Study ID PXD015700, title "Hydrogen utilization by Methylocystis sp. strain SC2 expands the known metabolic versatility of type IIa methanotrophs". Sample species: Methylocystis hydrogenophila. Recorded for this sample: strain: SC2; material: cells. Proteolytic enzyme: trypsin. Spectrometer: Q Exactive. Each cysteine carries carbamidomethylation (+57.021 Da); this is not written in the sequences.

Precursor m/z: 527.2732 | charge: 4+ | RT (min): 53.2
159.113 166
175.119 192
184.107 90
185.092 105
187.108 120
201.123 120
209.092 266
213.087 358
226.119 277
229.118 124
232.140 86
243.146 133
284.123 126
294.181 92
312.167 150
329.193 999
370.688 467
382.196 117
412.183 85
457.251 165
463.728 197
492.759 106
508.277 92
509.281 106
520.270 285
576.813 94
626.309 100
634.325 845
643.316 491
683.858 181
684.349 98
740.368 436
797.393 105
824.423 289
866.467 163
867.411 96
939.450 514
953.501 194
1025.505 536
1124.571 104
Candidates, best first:
1. NKPNATHYLIDVPDAQPGR	99%
Modified residues: none; Molecular formula: C92H144N28O29; Calculated mass: 2105.0654 Da; Precursor mass error: -0.8 ppm; Explained intensity: 65%; Bond coverage: 12 of 18
Labelled peaks:
159.113 166 unknown
175.119 192 y1
184.107 90 unknown
185.092 105 internal PD-CO
187.108 120 unknown
201.123 120 internal ID-CO
209.092 266 unknown
213.087 358 internal PD
226.119 277 b2-NH3
229.118 124 internal ID
232.140 86 y2
243.146 133 b2
284.123 126 internal PDA
294.181 92 unknown
312.167 150 y3-NH3
329.193 999 y3
370.688 467 y7++
382.196 117 b7++
412.183 85 internal PDAQ
457.251 165 y4
463.728 197 b8++
492.759 106 unknown
508.277 92 unknown
509.281 106 unknown
520.270 285 b9++
576.813 94 b10++
626.309 100 unknown
634.325 845 b11++
643.316 491 y6
683.858 181 b12++
684.349 98 unknown
740.368 436 y7
797.393 105 unknown
824.423 289 unknown
866.467 163 unknown
867.411 96 unknown
939.450 514 unknown
953.501 194 unknown
1025.505 536 unknown
1124.571 104 unknown